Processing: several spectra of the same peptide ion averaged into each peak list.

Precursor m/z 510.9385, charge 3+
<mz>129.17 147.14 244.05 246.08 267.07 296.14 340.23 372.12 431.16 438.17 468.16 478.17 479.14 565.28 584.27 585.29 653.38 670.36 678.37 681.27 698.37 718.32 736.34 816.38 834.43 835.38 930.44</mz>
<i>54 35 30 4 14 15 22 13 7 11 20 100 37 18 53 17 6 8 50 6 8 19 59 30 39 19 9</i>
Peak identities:
y1-H2O: 129.17
y1: 147.14
b5-NH3: 468.16
y4: 478.17
y4 13C: 479.14
b6: 584.27
b6 13C: 585.29
y6: 678.37
y7-NH3: 718.32
y8: 834.43
y8 13C: 835.38
y9-NH3: 930.44
Match: GDQIAVIVGTVTDDK
Chance of being right: 90%
Mods: none | Monoisotopic mass: 1529.7937 Da | Explained intensity: 64% | Bonds covered: 5 of 14

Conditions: Organism(s): Zea mays. Fragmented using HCD. Fragment tolerance: 0.5 m/z.